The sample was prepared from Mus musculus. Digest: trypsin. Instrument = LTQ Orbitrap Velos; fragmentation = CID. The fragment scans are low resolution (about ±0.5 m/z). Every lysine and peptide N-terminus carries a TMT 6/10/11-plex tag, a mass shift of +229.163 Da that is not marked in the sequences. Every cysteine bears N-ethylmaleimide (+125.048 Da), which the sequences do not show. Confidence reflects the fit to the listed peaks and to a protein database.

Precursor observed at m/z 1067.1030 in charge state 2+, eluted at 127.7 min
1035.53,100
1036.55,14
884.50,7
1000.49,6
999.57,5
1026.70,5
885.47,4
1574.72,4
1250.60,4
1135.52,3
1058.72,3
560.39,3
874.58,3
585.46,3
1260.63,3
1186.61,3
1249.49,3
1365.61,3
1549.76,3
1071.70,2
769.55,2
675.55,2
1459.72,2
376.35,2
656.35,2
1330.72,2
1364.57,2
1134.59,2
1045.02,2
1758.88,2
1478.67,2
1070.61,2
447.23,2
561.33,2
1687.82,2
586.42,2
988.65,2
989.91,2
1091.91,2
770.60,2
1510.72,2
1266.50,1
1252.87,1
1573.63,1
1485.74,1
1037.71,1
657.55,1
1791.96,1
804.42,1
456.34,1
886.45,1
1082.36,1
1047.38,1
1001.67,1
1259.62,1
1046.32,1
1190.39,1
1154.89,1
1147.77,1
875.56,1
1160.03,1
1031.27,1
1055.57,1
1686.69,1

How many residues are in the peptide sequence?
It contains 15 residues.

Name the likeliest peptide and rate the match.
1. LLEALDDM[+15.9949]LAQDIAK 99%

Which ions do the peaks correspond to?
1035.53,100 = n/a
1036.55,14 = n/a
884.50,7 = b_6
1000.49,6 = n/a
999.57,5 = b_7
1026.70,5 = n/a
885.47,4 = b_6 M+1
1574.72,4 = n/a
1250.60,4 = n/a
1135.52,3 = n/a
1058.72,3 = n/a
560.39,3 = y_3
874.58,3 = y_6
585.46,3 = b_3
1260.63,3 = n/a
1186.61,3 = n/a
1249.49,3 = n/a
1365.61,3 = n/a
1549.76,3 = n/a
1071.70,2 = n/a
769.55,2 = b_5
675.55,2 = y_4
1459.72,2 = y_11-18
376.35,2 = y_1
656.35,2 = b_4
1330.72,2 = b_10
1364.57,2 = n/a
1134.59,2 = n/a
1045.02,2 = n/a
1758.88,2 = n/a
1478.67,2 = n/a
1070.61,2 = n/a
447.23,2 = n/a
561.33,2 = n/a
1687.82,2 = n/a
586.42,2 = n/a
988.65,2 = n/a
989.91,2 = n/a
1091.91,2 = n/a
770.60,2 = b_5 M+1
1510.72,2 = n/a
1266.50,1 = n/a
1252.87,1 = n/a
1573.63,1 = n/a
1485.74,1 = n/a
1037.71,1 = n/a
657.55,1 = n/a
1791.96,1 = n/a
804.42,1 = n/a
456.34,1 = n/a
886.45,1 = n/a
1082.36,1 = n/a
1047.38,1 = n/a
1001.67,1 = n/a
1259.62,1 = n/a
1046.32,1 = n/a
1190.39,1 = n/a
1154.89,1 = n/a
1147.77,1 = n/a
875.56,1 = y_6 M+1
1160.03,1 = n/a
1031.27,1 = n/a
1055.57,1 = n/a
1686.69,1 = n/a

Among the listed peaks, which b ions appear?
b3, b4, b5, b6, b7 and b10.

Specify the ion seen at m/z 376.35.
mz=376.35; ion=y_1; description=the last residue (K), charge 1+

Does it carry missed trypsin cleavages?
No missed sites.

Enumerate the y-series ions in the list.
y1, y3, y4 and y6.